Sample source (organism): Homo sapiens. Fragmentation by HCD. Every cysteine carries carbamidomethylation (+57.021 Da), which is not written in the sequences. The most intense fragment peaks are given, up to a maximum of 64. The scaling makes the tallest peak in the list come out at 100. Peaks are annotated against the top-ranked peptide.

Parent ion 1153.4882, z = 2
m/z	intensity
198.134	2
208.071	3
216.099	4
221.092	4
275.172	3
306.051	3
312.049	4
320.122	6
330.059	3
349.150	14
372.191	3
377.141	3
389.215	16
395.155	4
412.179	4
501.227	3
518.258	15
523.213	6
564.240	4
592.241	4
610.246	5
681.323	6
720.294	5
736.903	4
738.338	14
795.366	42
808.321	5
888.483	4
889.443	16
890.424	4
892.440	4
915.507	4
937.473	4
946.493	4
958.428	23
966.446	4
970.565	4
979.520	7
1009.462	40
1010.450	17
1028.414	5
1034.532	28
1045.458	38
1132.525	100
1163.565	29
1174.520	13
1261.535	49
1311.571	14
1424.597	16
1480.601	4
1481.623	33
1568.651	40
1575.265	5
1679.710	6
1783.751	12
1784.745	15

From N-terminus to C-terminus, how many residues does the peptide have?
21 amino acid residues.

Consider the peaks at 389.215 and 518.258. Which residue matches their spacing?
Taking the difference yields 129.043, in agreement with glutamate (E), residue mass 129.043.

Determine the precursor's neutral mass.
2304.962 Da, obtained as 2 × (m/z − 1.00728).

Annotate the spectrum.
y(2) +QK at 275.172; y(3) +N at 389.215; y(4) +E at 518.258; y(5) +Y at 681.323; y(6) +G at 738.338; y(7) +G at 795.366; y(8) +Y at 958.428; y(9) +S at 1045.458; y(11) +SQ(+0.98) at 1261.535; y(12) +Y at 1424.597; y(13) +G at 1481.623; y(14) +S at 1568.651; y(16) +SQ at 1783.751; b(4) at 395.155; b(5) +Q at 523.213; b(6) +S at 610.246; y(3)-NH3 at 372.191; y(4)-NH3 at 501.227; b(3)-H2O at 320.122; b(4)-H2O at 377.141; b(6)-H2O at 592.241; b(7)-H2O at 720.294; b(8)-NH3 at 808.321; int(QS) at 216.099; int(YG) at 221.092; int(YGQ) at 349.150; y(16) M+1 at 1784.745

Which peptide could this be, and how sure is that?
SSYGQSQSGYSQ(+0.98)SYGGYENQK
Posterior probability: 0.99